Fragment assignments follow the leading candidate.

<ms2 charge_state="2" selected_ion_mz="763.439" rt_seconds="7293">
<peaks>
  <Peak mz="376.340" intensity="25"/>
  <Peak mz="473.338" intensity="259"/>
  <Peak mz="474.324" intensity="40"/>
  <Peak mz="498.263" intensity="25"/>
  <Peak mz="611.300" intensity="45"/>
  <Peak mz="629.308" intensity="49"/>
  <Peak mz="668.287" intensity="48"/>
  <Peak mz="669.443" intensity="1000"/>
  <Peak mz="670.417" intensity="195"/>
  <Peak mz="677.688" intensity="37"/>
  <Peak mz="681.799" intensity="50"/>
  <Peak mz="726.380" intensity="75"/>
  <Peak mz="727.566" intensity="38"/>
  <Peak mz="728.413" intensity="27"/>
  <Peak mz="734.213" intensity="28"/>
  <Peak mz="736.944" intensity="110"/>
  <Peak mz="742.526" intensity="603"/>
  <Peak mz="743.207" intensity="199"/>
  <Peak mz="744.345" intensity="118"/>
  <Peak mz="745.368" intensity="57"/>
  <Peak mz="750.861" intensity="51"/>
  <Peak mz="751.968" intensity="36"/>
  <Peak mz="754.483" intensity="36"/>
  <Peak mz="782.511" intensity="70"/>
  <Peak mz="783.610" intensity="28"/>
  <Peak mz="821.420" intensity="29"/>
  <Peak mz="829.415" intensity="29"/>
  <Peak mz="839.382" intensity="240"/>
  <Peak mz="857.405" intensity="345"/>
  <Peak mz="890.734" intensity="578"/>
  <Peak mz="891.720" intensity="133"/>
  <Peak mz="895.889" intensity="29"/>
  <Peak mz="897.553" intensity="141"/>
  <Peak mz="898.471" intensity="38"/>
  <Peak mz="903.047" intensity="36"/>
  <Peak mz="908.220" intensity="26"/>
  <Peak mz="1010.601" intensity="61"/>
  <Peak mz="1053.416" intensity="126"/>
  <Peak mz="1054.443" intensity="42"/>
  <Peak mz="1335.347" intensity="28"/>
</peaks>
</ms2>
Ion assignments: 473.338 (y2); 669.443 (y4); 782.511 (y5); 897.553 (y6); 1010.601 (y7); 670.417 (y10++); 629.308 (b6); 744.345 (b7); 857.405 (b8); 611.300 (b6-H2O); 839.382 (b8-H2O); 829.415 (a8)
Putative peptide: EGSIEIDIPVPK[TMT6plex]
Confidence: moderate, 80%
Other candidates: nothing close
Measured neutral mass: 1524.863 Da

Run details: The sample analysed here came from Homo sapiens. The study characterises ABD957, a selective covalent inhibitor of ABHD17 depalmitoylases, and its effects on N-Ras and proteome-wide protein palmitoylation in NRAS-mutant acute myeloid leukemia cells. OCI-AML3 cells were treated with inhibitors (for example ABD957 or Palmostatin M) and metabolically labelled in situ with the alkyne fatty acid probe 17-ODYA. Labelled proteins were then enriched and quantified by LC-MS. The sample: strain: OCI-AML3; material: cells. The digestion used trypsin. The spectra were recorded with CID fragmentation.